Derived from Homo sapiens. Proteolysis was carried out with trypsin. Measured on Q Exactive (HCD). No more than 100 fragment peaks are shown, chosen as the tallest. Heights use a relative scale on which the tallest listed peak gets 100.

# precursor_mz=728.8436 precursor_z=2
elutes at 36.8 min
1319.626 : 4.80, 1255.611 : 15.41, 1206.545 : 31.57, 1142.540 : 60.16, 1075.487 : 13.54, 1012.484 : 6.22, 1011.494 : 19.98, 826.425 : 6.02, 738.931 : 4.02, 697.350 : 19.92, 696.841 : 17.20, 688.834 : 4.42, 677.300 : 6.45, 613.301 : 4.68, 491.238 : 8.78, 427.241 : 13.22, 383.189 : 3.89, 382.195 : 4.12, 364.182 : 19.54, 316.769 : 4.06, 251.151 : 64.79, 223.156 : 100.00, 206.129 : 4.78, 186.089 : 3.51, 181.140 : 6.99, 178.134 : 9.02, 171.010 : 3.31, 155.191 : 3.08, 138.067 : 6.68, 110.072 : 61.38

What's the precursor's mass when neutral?
1455.673 Da, calculated as (m/z − 1.00728) × 2.

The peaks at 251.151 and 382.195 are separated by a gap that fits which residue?
The residue mass of methionine (M) is 131.040, which matches the gap of 131.044.

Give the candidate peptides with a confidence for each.
HIMGQNVADYM(+15.99)R(+6.02), probability 0.99

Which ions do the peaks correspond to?
223.156 -> a2, 251.151 -> b2, 110.072 -> Imm-H, 1142.540 -> y10-CH4SO, 1206.545 -> y10, 1011.494 -> y9-CH4SO, 364.182 -> b3-H2O, 696.841 -> prec-CH4SO²⁺, 1075.487 -> y9, 427.241 -> y3-CH4SO, 491.238 -> y3, 181.140 -> y1, 677.300 -> y5, 1319.626 -> y11, 613.301 -> y5-CH4SO, 382.195 -> b3, 186.089 -> int GQ

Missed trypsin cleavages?
There are none.

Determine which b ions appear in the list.
b2 and b3.

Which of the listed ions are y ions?
y1, y3, y5, y9, y10 and y11.